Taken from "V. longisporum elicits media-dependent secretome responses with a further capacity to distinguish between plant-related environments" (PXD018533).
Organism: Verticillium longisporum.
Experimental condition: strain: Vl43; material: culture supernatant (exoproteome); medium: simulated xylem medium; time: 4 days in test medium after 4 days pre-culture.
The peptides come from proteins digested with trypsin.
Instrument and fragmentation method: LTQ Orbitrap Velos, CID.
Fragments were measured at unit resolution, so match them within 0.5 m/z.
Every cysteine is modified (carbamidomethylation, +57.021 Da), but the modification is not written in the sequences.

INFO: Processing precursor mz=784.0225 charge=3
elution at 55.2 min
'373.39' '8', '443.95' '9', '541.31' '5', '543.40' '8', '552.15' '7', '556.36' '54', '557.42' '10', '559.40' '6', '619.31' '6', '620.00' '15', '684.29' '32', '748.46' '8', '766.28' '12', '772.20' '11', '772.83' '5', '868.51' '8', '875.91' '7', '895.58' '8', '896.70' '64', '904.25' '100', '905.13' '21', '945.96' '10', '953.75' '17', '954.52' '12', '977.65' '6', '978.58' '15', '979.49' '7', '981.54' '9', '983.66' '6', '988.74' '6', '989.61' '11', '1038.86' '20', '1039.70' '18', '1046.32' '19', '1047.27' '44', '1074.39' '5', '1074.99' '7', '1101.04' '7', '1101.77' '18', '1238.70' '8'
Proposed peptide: WADAVGDESYAW[Oxidation]DALQPHFR (long shot) or W[Oxidation]ADAVGDESYAWDALQPHFR (long shot)
Too few site-determining ions to place the modification firmly.
Precursor neutral mass: 2349.046 Da
Fragment annotation under the best match:
'373.39' '8' b3+, '443.95' '9' ?, '541.31' '5' ?, '543.40' '8' b5+, '552.15' '7' ?, '556.36' '54' y4+, '557.42' '10' y4+ isotope, '559.40' '6' ?, '619.31' '6' ?, '620.00' '15' y10-H2O++, '684.29' '32' y5+ or b12++, '748.46' '8' ?, '766.28' '12' ?, '772.20' '11' ?, '772.83' '5' ?, '868.51' '8' y7+, '875.91' '7' y14++, '895.58' '8' y15-H2O++, '896.70' '64' ?, '904.25' '100' y15++, '905.13' '21' ?, '945.96' '10' ?, '953.75' '17' y16++, '954.52' '12' ?, '977.65' '6' ?, '978.58' '15' ?, '979.49' '7' ?, '981.54' '9' ?, '983.66' '6' y8+, '988.74' '6' ?, '989.61' '11' y17++, '1038.86' '20' ?, '1039.70' '18' ?, '1046.32' '19' ?, '1047.27' '44' y18++, '1074.39' '5' ?, '1074.99' '7' ?, '1101.04' '7' ?, '1101.77' '18' ?, '1238.70' '8' y10-H2O+